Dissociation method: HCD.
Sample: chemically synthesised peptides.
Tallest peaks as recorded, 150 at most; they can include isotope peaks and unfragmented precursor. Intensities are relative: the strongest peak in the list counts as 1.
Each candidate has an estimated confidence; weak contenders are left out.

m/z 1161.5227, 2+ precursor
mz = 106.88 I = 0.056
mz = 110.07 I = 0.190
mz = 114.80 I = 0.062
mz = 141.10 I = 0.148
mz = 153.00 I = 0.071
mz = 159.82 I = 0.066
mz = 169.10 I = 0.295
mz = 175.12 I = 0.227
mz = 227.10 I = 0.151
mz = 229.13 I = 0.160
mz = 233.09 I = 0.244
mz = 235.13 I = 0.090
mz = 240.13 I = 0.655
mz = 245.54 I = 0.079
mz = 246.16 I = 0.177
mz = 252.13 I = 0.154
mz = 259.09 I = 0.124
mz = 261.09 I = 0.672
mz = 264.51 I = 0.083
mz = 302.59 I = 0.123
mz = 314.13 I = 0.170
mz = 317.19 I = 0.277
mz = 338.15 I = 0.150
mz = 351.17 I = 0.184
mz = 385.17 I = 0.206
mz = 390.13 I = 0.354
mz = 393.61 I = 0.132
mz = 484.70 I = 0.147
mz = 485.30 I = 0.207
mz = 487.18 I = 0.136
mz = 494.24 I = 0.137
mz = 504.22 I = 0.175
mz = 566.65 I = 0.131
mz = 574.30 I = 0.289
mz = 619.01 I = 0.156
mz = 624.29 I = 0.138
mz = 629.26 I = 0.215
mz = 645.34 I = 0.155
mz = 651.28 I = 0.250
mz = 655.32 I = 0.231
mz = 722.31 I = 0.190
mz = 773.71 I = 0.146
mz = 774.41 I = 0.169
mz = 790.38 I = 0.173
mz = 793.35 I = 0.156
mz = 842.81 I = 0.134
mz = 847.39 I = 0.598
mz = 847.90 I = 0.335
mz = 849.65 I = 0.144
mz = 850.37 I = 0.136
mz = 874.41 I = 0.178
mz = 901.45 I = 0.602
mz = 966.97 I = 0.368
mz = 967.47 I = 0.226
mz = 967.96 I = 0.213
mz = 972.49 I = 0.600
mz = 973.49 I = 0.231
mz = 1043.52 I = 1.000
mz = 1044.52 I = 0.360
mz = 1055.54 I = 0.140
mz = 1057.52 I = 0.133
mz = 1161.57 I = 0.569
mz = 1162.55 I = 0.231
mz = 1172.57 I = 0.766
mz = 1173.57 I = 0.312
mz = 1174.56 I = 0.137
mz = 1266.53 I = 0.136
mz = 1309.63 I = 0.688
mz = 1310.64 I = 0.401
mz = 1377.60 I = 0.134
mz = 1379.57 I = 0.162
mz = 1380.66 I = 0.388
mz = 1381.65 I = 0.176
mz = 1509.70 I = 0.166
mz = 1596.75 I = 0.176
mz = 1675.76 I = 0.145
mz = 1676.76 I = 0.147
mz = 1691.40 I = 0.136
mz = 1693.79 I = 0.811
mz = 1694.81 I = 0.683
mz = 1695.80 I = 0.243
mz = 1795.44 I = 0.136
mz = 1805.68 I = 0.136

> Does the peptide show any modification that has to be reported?
No.

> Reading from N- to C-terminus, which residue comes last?
R, arginine.

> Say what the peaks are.
175.12: y1 +R
246.16: y2 +A
317.19: y3 +A
574.30: y6 +GAE
645.34: y7 +A
901.45: y10 +GAQ
972.49: y11 +A
1043.52: y12 +A
1172.57: y13 +E
1309.63: y14 +H
655.32: y14²⁺
1380.66: y15 +A
1509.70: y16 +E
1596.75: y17 +S
1693.79: y18 +P
847.39: y18²⁺
966.97: y21²⁺ +PAA
261.09: b2 +ME
390.13: b3 +E
487.18: b4 +P
629.26: b6 +AA
229.13: y2-NH3
1675.76: y18-H2O
874.41: y19-NH3²⁺
233.09: a2
141.10: int. PA-CO
169.10: int. PA
227.10: int. EP
240.13: int. PAA
259.09: int. EE
314.13: int. PSE
338.15: int. EAH
385.17: int. APSE
651.28: int. PSEAHE
110.07: Imm-H
847.90: y18²⁺ 13C
967.47: y21²⁺ 13C
1173.57: y13 13C
1174.56: y13 13C2
1310.64: y14 13C
1381.65: y15 13C
1676.76: y18-H2O 13C

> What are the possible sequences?
MEEPAAPSEAHEAAGAQAGAEAAR [99%]